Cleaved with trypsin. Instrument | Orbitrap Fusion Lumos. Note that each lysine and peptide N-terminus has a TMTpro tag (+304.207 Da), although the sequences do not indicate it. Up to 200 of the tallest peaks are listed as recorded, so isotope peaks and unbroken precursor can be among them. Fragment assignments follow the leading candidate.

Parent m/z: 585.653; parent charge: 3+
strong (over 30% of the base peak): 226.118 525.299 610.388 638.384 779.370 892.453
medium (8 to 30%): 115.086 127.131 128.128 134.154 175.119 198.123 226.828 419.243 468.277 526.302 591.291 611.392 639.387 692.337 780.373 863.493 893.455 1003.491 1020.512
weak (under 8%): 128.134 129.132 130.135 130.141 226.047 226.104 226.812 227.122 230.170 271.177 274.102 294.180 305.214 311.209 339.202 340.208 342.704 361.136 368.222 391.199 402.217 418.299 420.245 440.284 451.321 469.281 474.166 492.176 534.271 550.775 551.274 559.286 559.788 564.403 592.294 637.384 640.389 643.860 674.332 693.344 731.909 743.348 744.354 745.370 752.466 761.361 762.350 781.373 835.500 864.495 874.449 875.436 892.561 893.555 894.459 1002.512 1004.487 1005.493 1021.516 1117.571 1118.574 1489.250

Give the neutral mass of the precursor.
Taking the proton mass 1.00728 off the m/z and then multiplying by 3 gives 1753.937 Da.

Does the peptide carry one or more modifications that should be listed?
No, none to report.

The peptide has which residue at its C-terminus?
R = arginine.

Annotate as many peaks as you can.
mz,ion
175.12,y1
419.24,y3
534.27,y4
591.29,y5
692.34,y6
779.37,y7
892.45,y8
1020.51,y9
1117.57,y10
559.29,y10^2
468.28,b1
525.30,b2
638.38,b3
863.49,b5
271.18,y2-NH3
402.22,y3-NH3
674.33,y6-H2O
761.36,y7-H2O
762.35,y7-NH3
874.45,y8-H2O
875.44,y8-NH3
1002.51,y9-H2O
1003.49,y9-NH3
550.78,y10-NH3^2
440.28,a1
610.39,a3
835.50,a5
198.12,internal-PQ-CO
226.12,internal-PQ
274.10,internal-TGD
339.20,internal-IPQ
361.14,internal-STGD
305.21,whole tag
127.13,reporter ion
128.13,reporter ion
128.13,reporter ion
129.13,reporter ion
130.14,reporter ion
130.14,reporter ion
134.15,reporter ion
227.12,internal-PQ iso1
340.21,internal-IPQ iso1
420.25,y3 iso1
469.28,b1 iso1
526.30,b2 iso1
551.27,y10-NH3^2 iso1
559.79,y10^2 iso1
592.29,y5 iso1
611.39,a3 iso1
639.39,b3 iso1
640.39,b3 iso2
693.34,y6 iso1
780.37,y7 iso1
781.37,y7 iso2
864.50,b5 iso1
893.46,y8 iso1
894.46,y8 iso2
1004.49,y9-NH3 iso1
1005.49,y9-NH3 iso2
1021.52,y9 iso1
1118.57,y10 iso1

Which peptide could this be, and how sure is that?
YGIPQISTGDMLR
Match confidence: 99%
Runners-up: none in contention

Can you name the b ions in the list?
b1, b2, b3 and b5.